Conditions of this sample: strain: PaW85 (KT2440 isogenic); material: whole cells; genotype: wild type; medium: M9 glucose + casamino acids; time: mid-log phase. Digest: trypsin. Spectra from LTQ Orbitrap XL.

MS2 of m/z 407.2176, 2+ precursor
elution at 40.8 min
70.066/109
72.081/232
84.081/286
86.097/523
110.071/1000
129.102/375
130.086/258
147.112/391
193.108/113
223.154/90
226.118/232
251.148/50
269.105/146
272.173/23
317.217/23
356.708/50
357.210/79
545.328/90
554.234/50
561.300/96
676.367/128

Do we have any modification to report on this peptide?
The answer is no.

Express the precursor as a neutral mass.
812.421 Da, from (m/z − 1.00728) × 2.

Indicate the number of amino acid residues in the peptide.
It has 7 residues.

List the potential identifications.
  HMVEGLK - 99%

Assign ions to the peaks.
[(72.081, "imm V"), (84.081, "imm K-17"), (86.097, "imm L/I"), (110.071, "imm H"), (129.102, "y1-18"), (130.086, "y1-17"), (147.112, "y1"), (269.105, "b2"), (317.217, "y3"), (545.328, "y5"), (554.234, "b5"), (676.367, "y6")]